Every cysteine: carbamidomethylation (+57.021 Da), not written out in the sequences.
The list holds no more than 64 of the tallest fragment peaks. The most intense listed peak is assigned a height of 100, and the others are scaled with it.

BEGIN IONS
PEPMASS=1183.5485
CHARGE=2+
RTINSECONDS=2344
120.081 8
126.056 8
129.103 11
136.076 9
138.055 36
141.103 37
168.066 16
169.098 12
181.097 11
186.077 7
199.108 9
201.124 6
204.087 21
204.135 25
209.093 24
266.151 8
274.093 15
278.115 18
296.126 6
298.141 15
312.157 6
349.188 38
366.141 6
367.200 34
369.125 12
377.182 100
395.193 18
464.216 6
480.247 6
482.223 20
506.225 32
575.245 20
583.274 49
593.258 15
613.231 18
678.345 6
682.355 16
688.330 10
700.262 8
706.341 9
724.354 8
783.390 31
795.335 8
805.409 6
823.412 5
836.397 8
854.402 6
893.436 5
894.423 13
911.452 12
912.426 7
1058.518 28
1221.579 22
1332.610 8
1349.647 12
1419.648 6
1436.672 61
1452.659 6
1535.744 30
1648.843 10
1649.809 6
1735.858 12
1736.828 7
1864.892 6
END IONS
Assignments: none
Top candidate: no peptide assigned
Precursor neutral mass: 2365.082 Da

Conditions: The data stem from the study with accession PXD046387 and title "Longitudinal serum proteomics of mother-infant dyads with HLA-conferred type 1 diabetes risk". Species of origin: Homo sapiens. Experimental condition: material: serum; clinical group: HLA-conferred type 1 diabetes risk. The protease here was trypsin. Acquisition details: instrument Q Exactive HF, fragmentation HCD.